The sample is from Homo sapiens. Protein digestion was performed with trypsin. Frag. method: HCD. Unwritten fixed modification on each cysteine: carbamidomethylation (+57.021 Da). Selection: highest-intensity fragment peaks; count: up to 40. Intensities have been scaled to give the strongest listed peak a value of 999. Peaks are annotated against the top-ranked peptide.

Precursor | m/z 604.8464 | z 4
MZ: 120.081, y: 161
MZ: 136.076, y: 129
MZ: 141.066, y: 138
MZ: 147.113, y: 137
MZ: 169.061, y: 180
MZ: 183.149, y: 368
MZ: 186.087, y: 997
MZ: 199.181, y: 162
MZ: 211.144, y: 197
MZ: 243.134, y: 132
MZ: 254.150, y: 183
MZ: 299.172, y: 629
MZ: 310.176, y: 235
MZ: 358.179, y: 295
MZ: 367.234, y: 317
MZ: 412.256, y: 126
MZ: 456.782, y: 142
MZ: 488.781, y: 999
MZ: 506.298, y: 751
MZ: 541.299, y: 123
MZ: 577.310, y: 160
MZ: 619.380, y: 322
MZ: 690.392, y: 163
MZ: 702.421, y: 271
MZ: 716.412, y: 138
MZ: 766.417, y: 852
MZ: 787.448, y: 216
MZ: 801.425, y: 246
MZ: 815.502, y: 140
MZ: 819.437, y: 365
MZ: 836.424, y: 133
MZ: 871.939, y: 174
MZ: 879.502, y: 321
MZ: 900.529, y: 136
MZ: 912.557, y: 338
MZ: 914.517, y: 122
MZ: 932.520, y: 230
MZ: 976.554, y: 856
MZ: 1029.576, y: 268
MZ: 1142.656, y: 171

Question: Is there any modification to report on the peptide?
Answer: Yes, list oxidation on M17.

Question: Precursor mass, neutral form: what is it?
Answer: With 1.00728 as the proton mass, (m/z − 1.00728) × 4 = 2415.356 Da.

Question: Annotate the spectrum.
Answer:
| m/z | ion |
|---|---|
| 147.11 | y1+ |
| 310.18 | y2+ |
| 506.30 | y4+ |
| 619.38 | y5+ |
| 766.42 | y6+ |
| 879.50 | y7+ |
| 976.55 | y8+ |
| 488.78 | y8++ |
| 186.09 | b2+ |
| 299.17 | b3+ |
| 412.26 | b4+ |
| 541.30 | b5+ |
| 702.42 | y6-CH4SO+ |
| 815.50 | y7-CH4SO+ |
| 912.56 | y8-CH4SO+ |
| 456.78 | y8-CH4SO++ |
| 169.06 | b2-NH3+ |
| 183.15 | internal-PL-CO |
| 211.14 | internal-PL |
| 243.13 | internal-LE |
| 358.18 | internal-PIM[Oxidation] |
| 136.08 | imm(Y) |

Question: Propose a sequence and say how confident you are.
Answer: ANLLEIAPHLSAPLPIM[Oxidation]LPVYK, probability 99%

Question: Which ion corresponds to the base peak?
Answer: The ion observed at m/z 488.781 is y8++. It represents the last 8 residues (PIMLPVYK), charge 2+.

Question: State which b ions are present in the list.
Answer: b2, b3, b4 and b5.